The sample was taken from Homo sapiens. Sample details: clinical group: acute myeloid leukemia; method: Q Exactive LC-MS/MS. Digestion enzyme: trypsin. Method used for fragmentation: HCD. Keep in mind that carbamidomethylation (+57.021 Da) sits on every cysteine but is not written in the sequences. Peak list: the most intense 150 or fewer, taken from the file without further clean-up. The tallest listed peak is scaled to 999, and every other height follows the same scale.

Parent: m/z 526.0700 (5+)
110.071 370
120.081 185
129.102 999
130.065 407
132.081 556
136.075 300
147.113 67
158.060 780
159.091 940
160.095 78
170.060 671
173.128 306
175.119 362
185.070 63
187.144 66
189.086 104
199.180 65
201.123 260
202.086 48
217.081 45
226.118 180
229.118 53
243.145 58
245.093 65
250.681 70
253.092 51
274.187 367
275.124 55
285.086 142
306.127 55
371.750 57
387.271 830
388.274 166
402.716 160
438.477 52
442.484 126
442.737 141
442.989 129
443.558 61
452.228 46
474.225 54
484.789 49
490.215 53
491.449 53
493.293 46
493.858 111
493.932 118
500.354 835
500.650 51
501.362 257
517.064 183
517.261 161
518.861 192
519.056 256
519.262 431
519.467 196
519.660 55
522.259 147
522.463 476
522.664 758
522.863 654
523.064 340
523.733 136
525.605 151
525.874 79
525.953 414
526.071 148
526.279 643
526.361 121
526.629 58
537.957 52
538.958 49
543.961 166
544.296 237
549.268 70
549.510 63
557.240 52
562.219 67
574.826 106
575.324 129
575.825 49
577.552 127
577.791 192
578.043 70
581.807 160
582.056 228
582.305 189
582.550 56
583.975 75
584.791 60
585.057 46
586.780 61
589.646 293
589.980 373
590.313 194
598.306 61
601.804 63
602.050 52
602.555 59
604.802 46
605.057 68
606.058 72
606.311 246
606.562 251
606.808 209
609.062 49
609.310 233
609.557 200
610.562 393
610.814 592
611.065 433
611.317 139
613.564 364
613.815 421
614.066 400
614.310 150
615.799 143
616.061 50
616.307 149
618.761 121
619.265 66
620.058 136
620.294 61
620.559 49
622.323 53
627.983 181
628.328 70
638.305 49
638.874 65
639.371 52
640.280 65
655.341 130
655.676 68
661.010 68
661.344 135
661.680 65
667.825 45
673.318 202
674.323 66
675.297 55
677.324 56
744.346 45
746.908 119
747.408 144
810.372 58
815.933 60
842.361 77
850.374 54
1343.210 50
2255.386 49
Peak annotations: 175.119 = y1 +R, 274.187 = y2 +V, 387.271 = y3 +I, 500.354 = y4 +L, 250.681 = y4++, 371.750 = y6++ +NK, 493.293 = y8++ +EN, 574.826 = y9++ +Y, 638.874 = y10++ +K, 746.908 = y12++ +TD, 543.961 = y13+++ +H, 589.646 = y14+++ +H, 627.983 = y15+++ +D, 661.010 = y16+++ +V, 675.297 = b11++, 842.361 = b7-NH3, 490.215 = b8-NH3++, 522.463 = prec-NH3^5, 110.071 = imm H, 136.075 = imm Y, 159.091 = imm W, 160.095 = imm W isotope, 388.274 = y3 isotope, 501.362 = y4 isotope, 522.664 = prec-NH3^5 isotope, 522.863 = prec-NH3^5 2nd isotope, 523.064 = prec-NH3^5 3rd isotope, 544.296 = y13+++ isotope, 575.324 = y9++ isotope, 575.825 = y9++ 2nd isotope, 589.980 = y14+++ isotope, 590.313 = y14+++ 2nd isotope, 639.371 = y10++ isotope, 661.344 = y16+++ isotope, 661.680 = y16+++ 2nd isotope, 747.408 = y12++ isotope
Rank 1: WDTNKVDHHTDKYENNKLIVR isolated at M+1
Assignment confidence: fairly high
Close rivals: none close
PTMs: none; Elemental formula: C115H177N35O36; Theoretical neutral mass: 2624.3095 Da; Share of listed intensity explained: 35%